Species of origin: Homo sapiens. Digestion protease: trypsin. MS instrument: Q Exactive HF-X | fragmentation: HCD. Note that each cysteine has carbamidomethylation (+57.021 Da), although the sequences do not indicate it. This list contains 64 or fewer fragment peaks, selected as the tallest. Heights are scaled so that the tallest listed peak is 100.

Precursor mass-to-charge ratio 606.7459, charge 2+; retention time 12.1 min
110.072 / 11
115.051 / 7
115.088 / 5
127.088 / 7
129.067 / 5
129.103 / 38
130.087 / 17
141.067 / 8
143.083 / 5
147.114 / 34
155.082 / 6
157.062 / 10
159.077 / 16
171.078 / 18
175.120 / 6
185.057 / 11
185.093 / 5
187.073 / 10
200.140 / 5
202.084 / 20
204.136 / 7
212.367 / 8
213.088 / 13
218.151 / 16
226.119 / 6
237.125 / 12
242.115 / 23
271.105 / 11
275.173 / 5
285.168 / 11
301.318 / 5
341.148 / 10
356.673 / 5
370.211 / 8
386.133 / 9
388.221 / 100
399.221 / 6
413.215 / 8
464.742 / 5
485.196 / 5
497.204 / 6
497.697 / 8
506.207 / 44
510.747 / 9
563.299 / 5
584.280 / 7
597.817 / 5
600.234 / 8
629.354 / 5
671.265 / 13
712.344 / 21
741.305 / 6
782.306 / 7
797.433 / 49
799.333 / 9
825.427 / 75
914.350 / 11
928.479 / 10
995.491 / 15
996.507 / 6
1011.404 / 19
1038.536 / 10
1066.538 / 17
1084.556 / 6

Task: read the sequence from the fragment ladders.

Since the precursor at m/z 606.7459 has charge 2+, its neutral mass is 1211.477 Da.

The y-ion series, read from the C-terminus, with a start of 19.018 (water plus a proton):
y2 271.105: +252.087 = a gap (could be D + H, in either order)
y3 386.133: +115.028 = D
y4 485.196: +99.063 = V
y5 600.234: +115.038 = D
y6 671.265: +71.031 = A
y7 799.333: +128.068 = Q
y8 914.350: +115.017 = D
y9 1011.404: +97.054 = P
From: last y ion; to: whole peptide (MH+); difference: 201.08 = a gap (could be N + S, in either order)

So far the sequence reads [201.08]PDQADVD[252.087], with masses in place of the unread parts.

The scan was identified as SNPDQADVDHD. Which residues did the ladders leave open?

SN accounts for the 201.08 gap (calc. 201.075).
HD accounts for the 252.087 gap (calc. 252.086).
The whole peptide comes to 1211.469 Da, against 1211.477 measured.

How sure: near certain
Peaks accounted for: 271.105 y2, 386.133 y3, 485.196 y4, 600.234 y5, 671.265 y6, 799.333 y7, 914.350 y8, 1011.404 y9, 506.207 y9++, 202.084 b2, 782.306 y7-NH3, 497.204 y9-H2O++, 497.697 y9-NH3++, 185.057 b2-NH3, 341.148 int(PDQ), 110.072 imm. H